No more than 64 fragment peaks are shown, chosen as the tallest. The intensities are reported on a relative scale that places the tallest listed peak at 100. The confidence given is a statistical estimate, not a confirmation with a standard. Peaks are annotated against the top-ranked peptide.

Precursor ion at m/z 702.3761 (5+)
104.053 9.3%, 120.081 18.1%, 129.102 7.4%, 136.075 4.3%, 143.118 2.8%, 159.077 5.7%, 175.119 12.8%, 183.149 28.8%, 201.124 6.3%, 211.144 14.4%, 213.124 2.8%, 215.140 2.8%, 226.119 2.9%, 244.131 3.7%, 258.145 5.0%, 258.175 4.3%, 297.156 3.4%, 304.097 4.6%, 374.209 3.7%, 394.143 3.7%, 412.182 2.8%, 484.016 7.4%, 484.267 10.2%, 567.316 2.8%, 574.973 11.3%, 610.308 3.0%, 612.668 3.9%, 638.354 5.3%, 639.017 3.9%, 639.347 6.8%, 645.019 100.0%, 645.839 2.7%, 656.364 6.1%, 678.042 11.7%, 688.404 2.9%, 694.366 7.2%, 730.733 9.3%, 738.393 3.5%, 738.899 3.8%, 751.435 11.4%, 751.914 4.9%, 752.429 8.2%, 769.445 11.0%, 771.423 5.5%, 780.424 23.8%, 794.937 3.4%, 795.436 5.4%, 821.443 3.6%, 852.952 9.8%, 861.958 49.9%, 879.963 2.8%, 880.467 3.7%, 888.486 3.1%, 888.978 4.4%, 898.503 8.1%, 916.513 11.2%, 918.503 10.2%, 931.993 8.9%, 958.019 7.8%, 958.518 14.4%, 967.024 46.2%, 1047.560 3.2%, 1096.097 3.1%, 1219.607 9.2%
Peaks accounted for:
* 175.12 = y1
* 258.18 = y4(2+)
* 751.91 = y13(2+)
* 780.42 = y14(2+)
* 861.96 = y15(2+)
* 574.97 = y15(3+)
* 918.50 = y16(2+)
* 612.67 = y16(3+)
* 967.02 = y17(2+)
* 645.02 = y17(3+)
* 678.04 = y18(3+)
* 730.73 = y20(3+)
* 656.36 = b6
* 769.45 = b7
* 916.51 = b8
* 1047.56 = b9
* 1219.61 = b11
* 610.31 = b11(2+)
* 771.42 = y14-H2O(2+)
* 852.95 = y15-H2O(2+)
* 958.02 = y17-H2O(2+)
* 958.52 = y17-NH3(2+)
* 567.32 = b5-H2O
* 638.35 = b6-H2O
* 751.44 = b7-H2O
* 898.50 = b8-H2O
* 201.12 = a2
* 159.08 = internal SA
* 183.15 = internal PI-CO
* 211.14 = internal PI
* 226.12 = internal PQ
* 244.13 = internal DK
* 258.15 = internal VSA
* 304.10 = internal MDG
* 374.21 = internal PIY
* 394.14 = internal FMD
* 104.05 = imm. M
* 120.08 = imm. F
* 136.08 = imm. Y
Plausible peptides:
1. EVDKLALFMDGVSAVPIYGGSSFRPQLDALRR [90%]
Modified residues: none
Elemental formula: C157H251N43O46S
Calculated mass: 3506.8344 Da
Mass error: +2.8 ppm
Explained intensity: 81%
From protein: RNA helicase (Amuc_0452, B2UNH8)
Neutral mass: 3506.844 Da
Stretches of unproven order: E1-A6, D10-G11, S13-A14, G20-D28, A29-R31

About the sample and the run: Sample organism: Akkermansia muciniphila ATCC BAA-835. Cell pellets lysed by sonication in Tris buffer, proteins reduced, alkylated and trypsin digested; peptides analysed by nanoLC-MS/MS on an nLC1000 with an Orbitrap Exploris 480. Experimental condition: strain: MucT (ATCC BAA-835); material: cells; medium: basal medium; treatment: vehicle control; time: 12 h. Protease used: trypsin. The fragmentation method was HCD, and the measurements were made on Orbitrap Exploris 480.